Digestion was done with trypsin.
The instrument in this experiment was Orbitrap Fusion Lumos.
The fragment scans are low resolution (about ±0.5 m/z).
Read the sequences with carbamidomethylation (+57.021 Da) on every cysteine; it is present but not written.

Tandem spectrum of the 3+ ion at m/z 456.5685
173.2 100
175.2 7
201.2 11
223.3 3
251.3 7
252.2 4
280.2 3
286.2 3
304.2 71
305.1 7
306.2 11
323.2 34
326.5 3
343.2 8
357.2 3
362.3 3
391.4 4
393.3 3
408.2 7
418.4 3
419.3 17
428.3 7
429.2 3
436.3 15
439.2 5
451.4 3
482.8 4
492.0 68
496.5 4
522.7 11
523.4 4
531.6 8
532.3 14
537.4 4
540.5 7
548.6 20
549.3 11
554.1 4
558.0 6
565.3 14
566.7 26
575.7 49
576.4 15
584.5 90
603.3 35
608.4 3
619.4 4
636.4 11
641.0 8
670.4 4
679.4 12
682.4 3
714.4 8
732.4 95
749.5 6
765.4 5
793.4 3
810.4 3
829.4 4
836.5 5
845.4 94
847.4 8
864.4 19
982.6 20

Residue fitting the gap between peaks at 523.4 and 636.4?
Peak-to-peak difference 113.0; matches leucine or isoleucine (L/I), residue mass 113.1.

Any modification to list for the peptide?
Modifications to report: none.

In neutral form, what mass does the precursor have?
Applying (m/z − 1.00728) × 3 yields 1366.684 Da.

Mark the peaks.
ion	m/z
a2	173.2
y1	175.2
b2	201.2
y2-H2O	286.2
y2	304.2
y3	419.3
y8 2+	492.0
b5	523.4
y4	532.3
y9 2+	548.6
y10 2+	584.5
y5	603.3
b6-NH3	619.4
b6	636.4
y11 2+	641.0
y6-H2O	714.4
y6	732.4
b7	765.4
b8	836.5
y7	845.4
y8	982.6

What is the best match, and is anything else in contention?
SIANHLEALDER
Confidence in the match: confident, 99%

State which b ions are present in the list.
b2, b5, b6, b7 and b8.